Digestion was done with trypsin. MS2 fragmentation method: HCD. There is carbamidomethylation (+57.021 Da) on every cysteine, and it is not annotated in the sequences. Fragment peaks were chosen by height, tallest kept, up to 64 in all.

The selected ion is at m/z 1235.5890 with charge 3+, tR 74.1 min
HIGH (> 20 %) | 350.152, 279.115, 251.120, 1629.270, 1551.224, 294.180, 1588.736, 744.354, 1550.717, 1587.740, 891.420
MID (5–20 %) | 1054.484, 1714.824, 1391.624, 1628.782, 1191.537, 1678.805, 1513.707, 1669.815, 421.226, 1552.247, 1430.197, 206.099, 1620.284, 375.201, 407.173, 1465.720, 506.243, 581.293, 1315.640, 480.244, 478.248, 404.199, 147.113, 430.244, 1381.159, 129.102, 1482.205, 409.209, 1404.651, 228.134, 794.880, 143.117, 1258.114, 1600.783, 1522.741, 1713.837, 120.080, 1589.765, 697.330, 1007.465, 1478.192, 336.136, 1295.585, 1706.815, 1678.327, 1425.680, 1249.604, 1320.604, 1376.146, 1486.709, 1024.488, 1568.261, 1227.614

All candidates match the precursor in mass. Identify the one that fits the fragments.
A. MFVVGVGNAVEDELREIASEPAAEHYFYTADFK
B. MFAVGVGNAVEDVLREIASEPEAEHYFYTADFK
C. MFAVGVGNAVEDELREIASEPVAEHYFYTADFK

Option C.

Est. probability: 99%
Fragment ions:
* 147.11 = y1
* 294.18 = y2
* 409.21 = y3
* 480.24 = y4
* 581.29 = y5
* 744.35 = y6
* 891.42 = y7
* 1054.48 = y8
* 1191.54 = y9
* 1320.60 = y10
* 1391.62 = y11
* 1587.74 = y13
* 1258.11 = y21++
* 1315.64 = y22++
* 1550.72 = y27++
* 1628.78 = y29++
* 1678.33 = y30++
* 1713.84 = y31++
* 279.12 = b2
* 350.15 = b3
* 506.24 = b5
* 794.88 = b15++
* 129.10 = y1-H2O
* 1249.60 = y21-NH3++
* 1513.71 = y26-NH3++
* 1620.28 = y29-NH3++
* 1669.82 = y30-NH3++
* 251.12 = a2
* 478.25 = a5
* 228.13 = internal-AVG
* 375.20 = internal-FAVG
* 697.33 = internal-PVAEHY
* 120.08 = immonium F
* 1551.22 = y27++ isotope
* 1588.74 = y13 isotope
* 1629.27 = y29++ isotope